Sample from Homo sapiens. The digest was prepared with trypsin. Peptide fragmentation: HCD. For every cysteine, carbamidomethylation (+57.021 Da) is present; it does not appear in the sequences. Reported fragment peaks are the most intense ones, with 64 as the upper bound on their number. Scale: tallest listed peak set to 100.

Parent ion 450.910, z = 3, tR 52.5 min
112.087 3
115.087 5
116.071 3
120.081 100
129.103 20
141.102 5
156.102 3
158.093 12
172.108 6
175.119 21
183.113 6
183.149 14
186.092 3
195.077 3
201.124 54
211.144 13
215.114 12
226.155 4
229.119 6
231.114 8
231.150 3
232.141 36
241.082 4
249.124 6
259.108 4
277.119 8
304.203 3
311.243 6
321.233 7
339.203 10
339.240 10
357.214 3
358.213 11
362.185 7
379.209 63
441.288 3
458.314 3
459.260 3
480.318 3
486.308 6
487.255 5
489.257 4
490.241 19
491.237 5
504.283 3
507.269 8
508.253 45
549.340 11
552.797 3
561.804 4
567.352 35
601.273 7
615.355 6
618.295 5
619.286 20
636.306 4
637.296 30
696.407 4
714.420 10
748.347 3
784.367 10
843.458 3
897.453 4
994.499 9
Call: DLKPIFEQ[Deamidated]FGR
Probability: 0.45
Runners-up: DLKPLFEQ[Deamidated]FGR, probability 0.45
Leucine and isoleucine cannot be told apart here.
Measured neutral mass: 1349.708 Da
Fragment assignments (top candidate):
- imm(R-17), 112.087
- imm(F), 120.081
- y1-17, 158.093
- y1, 175.119
- internal PI-28, 183.149
- a2, 201.124
- internal PI, 211.144
- y2-17, 215.114
- internal KP, 226.155
- b2, 229.119
- y2, 232.141
- internal FE-28, 249.124
- internal FE-18, 259.108
- internal FE, 277.119
- b3-18, 339.203
- internal LKP, 339.240
- b3, 357.214
- internal PIF, 358.213
- y3-17, 362.185
- y3, 379.209
- internal KPIF, 486.308
- internal PIFE, 487.255
- y4-18, 490.241
- y4, 508.253
- b5-18, 549.340
- y9-18^2, 552.797
- y9^2, 561.804
- b5, 567.352
- y5-18, 619.286
- y5, 637.296
- b6-18, 696.407
- b6, 714.420
- y6, 784.367
- b7, 843.458
- y7, 897.453
- y8, 994.499